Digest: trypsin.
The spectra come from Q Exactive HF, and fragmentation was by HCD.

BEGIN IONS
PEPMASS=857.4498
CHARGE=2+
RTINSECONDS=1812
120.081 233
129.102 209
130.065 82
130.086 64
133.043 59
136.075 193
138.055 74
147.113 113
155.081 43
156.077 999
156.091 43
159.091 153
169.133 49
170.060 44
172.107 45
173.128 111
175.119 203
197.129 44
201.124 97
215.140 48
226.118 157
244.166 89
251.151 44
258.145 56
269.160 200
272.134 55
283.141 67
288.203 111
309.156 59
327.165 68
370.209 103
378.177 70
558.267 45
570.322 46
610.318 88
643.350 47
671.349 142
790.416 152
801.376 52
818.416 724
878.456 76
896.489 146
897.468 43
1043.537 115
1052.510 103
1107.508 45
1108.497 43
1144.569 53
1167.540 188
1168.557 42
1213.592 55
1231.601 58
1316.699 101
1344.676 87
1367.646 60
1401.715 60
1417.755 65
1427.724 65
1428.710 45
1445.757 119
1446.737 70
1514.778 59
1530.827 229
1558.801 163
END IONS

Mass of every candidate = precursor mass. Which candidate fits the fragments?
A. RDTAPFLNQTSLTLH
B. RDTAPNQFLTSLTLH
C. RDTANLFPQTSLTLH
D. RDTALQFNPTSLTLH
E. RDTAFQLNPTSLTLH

Best fit: C
Series b and y, matched ions: 12 for A, 12 for B, 15 for C, 12 for D and 12 for E.

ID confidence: 0.99
Fragment matches:
ion	m/z
Imm-F	120.081
y1	156.077
internal SL-CO	173.128
internal LT-H2O	197.129
internal SL	201.124
internal LT	215.140
internal PQ	226.118
y2-H2O	251.151
y2	269.160
b2	272.134
internal PQT-H2O	309.156
internal PQT	327.165
y3	370.209
b5	558.267
y5	570.322
a6	643.350
b6	671.349
a7	790.416
b7-NH3	801.376
b7	818.416
y8-H2O	878.456
y8	896.489
b8-H2O	897.468
b9	1043.537
b10	1144.569
b11-H2O	1213.592
b11	1231.601
a12	1316.699
b12	1344.676
b13-H2O	1427.724
b13-NH3	1428.710
b13	1445.757
a14	1530.827
b14	1558.801